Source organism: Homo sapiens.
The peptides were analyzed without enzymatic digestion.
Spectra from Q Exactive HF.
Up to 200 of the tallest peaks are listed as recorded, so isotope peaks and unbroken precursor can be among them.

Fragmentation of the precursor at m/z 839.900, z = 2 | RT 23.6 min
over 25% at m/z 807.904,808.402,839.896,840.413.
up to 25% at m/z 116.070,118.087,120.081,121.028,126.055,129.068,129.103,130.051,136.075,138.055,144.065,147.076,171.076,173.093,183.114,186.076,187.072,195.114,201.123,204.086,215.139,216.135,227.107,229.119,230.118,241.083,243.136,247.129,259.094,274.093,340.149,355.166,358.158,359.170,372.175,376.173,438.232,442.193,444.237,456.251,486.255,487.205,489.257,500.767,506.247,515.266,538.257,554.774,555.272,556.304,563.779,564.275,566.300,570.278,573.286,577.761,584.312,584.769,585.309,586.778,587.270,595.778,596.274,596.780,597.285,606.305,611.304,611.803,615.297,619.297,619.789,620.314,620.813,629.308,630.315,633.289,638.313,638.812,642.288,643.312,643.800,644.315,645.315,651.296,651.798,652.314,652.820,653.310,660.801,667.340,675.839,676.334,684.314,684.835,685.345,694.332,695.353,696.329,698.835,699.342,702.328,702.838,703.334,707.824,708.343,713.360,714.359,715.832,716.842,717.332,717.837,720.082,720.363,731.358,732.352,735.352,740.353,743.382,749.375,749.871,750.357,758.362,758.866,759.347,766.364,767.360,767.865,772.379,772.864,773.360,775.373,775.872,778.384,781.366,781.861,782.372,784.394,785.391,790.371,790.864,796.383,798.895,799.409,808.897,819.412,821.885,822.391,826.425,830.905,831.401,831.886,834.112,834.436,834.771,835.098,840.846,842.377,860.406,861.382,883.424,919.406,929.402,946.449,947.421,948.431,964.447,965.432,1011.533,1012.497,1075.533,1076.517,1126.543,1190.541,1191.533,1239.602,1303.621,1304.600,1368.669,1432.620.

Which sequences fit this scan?
EGLRQEM[Oxidation]SKDLEEV
Probability correct: 0.99

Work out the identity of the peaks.
118.09 = y1; 187.07 = b2; 215.14 = int(LE-CO); 216.14 = int(SK); 229.12 = y2-H2O; 230.12 = y2-H2O+i; 241.08 = int(EE-H2O); 243.14 = int(LE); 247.13 = y2; 259.09 = int(EE); 358.16 = y3-H2O; 372.18 = int(LEE); 376.17 = y3; 438.23 = b4-H2O; 456.25 = b4; 486.26 = int(KDLE); 487.21 = int(DLEE); 489.26 = y4; 538.26 = b9²⁺; 566.30 = b5-H2O; 584.31 = b5; 585.31 = b5+i; 586.78 = b10-H2O²⁺; 587.27 = b10-NH3²⁺; 595.78 = b10²⁺; 596.27 = b10²⁺+i; 596.78 = b10²⁺+2i; 597.29 = b10²⁺+3i; 643.31 = b11-H2O²⁺; 643.80 = b11-NH3²⁺; 652.31 = b11²⁺; 652.82 = b11²⁺+i; 695.35 = b6-H2O; 696.33 = b6-NH3; 707.82 = b12-H2O²⁺; 708.34 = b12-NH3²⁺; 713.36 = b6; 714.36 = b6+i; 716.84 = b12²⁺; 717.33 = b12²⁺+i; 717.84 = b12²⁺+2i; 732.35 = y6; 743.38 = y13-CH4SO²⁺; 766.36 = y13-H2O²⁺; 772.38 = b13-H2O²⁺; 772.86 = b13-NH3²⁺; 773.36 = b13-NH3²⁺+i; 775.37 = y13²⁺; 775.87 = y13²⁺+i; 781.37 = b13²⁺; 781.86 = b13²⁺+i; 782.37 = b13²⁺+2i; 807.90 = parent-CH4SO²⁺; 808.40 = parent-CH4SO²⁺+i; 808.90 = parent-CH4SO²⁺+2i; 819.41 = y7; 830.91 = parent-H2O²⁺; 831.40 = parent-NH3²⁺; 839.90 = parent²⁺; 842.38 = b7-H2O; 860.41 = b7; 883.42 = b8-CH4SO; 929.40 = b8-H2O; 947.42 = b8; 948.43 = b8+i; 1011.53 = b9-CH4SO; 1075.53 = b9; 1126.54 = b10-CH4SO; 1190.54 = b10; 1191.53 = b10+i; 1303.62 = b11; 1368.67 = b12-CH4SO; 1432.62 = b12

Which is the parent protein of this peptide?
Apolipoprotein A-I (APOA1, P02647), residues 104 to 117.

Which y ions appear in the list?
y1, y2, y3, y4, y6, y7 and y13.